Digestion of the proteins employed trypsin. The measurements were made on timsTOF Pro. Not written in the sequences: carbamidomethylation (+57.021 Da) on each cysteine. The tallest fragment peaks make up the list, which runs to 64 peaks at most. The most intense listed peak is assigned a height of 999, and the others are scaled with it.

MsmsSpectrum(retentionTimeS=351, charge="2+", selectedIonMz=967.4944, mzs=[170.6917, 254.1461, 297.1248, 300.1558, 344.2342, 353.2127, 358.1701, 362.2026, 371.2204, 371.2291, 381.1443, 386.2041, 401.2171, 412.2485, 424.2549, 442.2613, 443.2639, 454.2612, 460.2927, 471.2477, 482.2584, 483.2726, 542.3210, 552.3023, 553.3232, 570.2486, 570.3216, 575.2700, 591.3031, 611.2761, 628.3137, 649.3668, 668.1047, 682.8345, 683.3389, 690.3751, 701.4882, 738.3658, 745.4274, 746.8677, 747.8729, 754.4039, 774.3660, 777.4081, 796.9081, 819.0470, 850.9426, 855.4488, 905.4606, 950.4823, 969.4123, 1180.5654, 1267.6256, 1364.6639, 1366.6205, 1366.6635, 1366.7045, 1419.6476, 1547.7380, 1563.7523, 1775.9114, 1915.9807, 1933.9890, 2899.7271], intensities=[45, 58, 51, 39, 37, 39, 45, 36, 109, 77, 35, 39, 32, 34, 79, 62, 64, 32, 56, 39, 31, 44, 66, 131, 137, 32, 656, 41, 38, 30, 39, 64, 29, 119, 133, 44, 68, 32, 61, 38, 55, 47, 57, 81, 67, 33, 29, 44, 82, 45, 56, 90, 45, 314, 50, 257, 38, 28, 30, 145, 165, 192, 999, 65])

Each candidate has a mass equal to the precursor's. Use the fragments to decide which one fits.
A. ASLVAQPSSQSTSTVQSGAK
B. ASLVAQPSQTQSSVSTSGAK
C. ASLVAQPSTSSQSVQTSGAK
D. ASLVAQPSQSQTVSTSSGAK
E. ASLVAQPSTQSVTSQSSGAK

ASLVAQPSTSSQSVQTSGAK, option C. The b and y ions that match come to 14 for A, 12 for B, 17 for C, 12 for D and 13 for E.

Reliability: 99%
Labelled peaks:
- 254.15: b3-H2O
- 353.21: b4-H2O
- 362.20: y4
- 371.23: b4
- 424.25: b5-H2O
- 442.26: b5
- 570.32: b6
- 591.30: y6
- 649.37: b7-H2O
- 682.83: y14(2+)
- 683.34: y14(2+) M+1
- 690.38: y7
- 746.87: y15(2+)
- 754.40: b8
- 777.41: y8
- 855.45: b9
- 905.46: y9
- 1180.57: y12
- 1267.63: y13
- 1364.66: y14
- 1563.75: y16
- 1775.91: y18